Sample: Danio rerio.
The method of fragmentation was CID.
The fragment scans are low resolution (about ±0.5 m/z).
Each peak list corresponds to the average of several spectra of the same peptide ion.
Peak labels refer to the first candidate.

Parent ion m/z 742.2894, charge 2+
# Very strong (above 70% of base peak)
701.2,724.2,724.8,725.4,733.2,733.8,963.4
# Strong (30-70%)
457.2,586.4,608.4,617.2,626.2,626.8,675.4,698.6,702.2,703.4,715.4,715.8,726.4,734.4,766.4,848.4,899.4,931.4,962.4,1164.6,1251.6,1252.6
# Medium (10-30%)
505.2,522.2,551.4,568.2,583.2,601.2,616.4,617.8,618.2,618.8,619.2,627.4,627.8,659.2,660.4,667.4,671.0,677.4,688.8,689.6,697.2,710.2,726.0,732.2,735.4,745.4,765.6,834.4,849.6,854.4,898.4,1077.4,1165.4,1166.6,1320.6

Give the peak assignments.
- 457.2: y3 +YM[Oxidation]K
- 586.4: y4 +E
- 701.2: y5 +D
- 848.4: y6 +F
- 962.4: y7 +N
- 1077.4: y8 +D
- 1164.6: y9 +S
- 1251.6: y10 +S
- 626.2: y10(2+)
- 522.2: b5
- 898.4: b8 +NFD
- 568.2: y4-H2O
- 1320.6: b11-NH3
- 733.2: p-H2O(2+)
- 702.2: y5 13C
- 849.6: y6 13C
- 1165.4: y9 13C
- 1252.6: y10 13C

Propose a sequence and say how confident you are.
MTSSDNFDEYM[Oxidation]K
Certainty: almost certain, 99%

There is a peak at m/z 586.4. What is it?
m/z 586.4 = y4; the last 4 residues (EYMK), charge 1+.

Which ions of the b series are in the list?
b5 and b8.

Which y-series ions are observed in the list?
y3, y4, y5, y6, y7, y8, y9 and y10.